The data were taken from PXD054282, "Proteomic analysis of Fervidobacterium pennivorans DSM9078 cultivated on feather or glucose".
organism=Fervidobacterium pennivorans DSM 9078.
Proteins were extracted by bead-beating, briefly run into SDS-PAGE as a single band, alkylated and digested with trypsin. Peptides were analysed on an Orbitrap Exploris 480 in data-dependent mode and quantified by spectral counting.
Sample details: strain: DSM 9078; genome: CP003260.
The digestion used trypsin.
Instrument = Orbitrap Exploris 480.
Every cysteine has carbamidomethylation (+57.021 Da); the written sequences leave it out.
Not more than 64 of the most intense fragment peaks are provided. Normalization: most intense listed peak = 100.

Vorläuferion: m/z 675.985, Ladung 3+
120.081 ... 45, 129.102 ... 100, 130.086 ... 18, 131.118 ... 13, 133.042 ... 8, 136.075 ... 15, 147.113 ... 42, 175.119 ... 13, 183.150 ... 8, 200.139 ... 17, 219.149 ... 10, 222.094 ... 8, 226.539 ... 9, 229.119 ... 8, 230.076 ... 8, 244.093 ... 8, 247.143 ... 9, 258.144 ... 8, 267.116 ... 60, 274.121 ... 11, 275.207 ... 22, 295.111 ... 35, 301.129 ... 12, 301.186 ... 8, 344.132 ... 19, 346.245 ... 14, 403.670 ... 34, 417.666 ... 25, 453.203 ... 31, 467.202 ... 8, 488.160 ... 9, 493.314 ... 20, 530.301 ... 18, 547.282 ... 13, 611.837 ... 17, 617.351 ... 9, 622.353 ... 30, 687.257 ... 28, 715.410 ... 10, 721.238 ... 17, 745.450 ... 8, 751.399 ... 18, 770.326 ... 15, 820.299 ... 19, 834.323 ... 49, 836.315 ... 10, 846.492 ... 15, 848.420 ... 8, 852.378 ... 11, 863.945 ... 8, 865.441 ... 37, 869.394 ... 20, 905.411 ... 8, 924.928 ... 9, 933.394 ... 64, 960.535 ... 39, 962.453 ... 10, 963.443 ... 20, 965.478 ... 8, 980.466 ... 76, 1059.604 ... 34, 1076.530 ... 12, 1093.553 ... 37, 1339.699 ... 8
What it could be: {"ICM(ox)HEFVIDNEEFAKK": 0.99}
Modified residues: oxidation on M3 | Calculated monoisotopic mass: 2024.9336 Da | Explained intensity: 63% | From protein: Probable glycine dehydrogenase (decarboxylating) subunit 2 (gcvPB, H9UCE6) | Species: Fervidobacterium pennivorans | Precursor neutral mass: 2024.933 Da
Fragment matches: {"147.113": "y1", "275.207": "y2", "346.245": "y3", "493.314": "y4", "622.353": "y5", "751.399": "y6", "865.441": "y7", "980.466": "y8", "1093.553": "y9", "547.282": "y9²⁺", "1339.699": "y11", "274.121": "b2", "687.257": "b5", "344.132": "b5²⁺", "834.323": "b6", "417.666": "b6²⁺", "933.394": "b7", "467.202": "b7²⁺", "129.102": "y1-H2O", "130.086": "y1-NH3", "848.420": "y7-NH3", "962.453": "y8-H2O", "963.443": "y8-NH3", "1076.530": "y9-NH3", "770.326": "b6-CH4SO", "869.394": "b7-CH4SO", "200.139": "int AK", "219.149": "int FV-CO", "229.119": "int ID", "230.076": "int DN", "244.093": "int NE", "247.143": "int FV", "488.160": "int DNEE", "120.081": "immonium F", "133.042": "immonium C(cam)"}